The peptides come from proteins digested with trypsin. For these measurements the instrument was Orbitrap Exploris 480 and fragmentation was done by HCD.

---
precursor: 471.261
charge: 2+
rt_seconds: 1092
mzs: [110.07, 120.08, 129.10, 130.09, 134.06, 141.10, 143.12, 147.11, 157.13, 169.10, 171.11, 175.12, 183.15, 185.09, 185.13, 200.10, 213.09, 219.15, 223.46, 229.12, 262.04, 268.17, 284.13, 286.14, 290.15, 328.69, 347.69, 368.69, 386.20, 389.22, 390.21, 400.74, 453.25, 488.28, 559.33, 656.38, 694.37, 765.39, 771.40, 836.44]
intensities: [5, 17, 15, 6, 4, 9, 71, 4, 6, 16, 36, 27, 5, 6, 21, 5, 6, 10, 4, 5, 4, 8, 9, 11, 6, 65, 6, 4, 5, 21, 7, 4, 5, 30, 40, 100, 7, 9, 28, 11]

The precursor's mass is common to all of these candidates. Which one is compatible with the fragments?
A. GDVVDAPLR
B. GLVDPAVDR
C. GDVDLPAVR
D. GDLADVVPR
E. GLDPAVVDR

E fits best.

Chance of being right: 99%
Fragment annotation:
- 141.10: int PA-28
- 143.12: a2
- 169.10: int PA
- 171.11: b2
- 175.12: y1
- 185.09: int DP-28
- 213.09: int DP
- 229.12: int LD
- 268.17: int PAV
- 284.13: int DPA
- 286.14: b3
- 290.15: y2
- 328.69: y6(2+)
- 386.20: y7(2+)
- 389.22: y3
- 488.28: y4
- 559.33: y5
- 656.38: y6
- 771.40: y7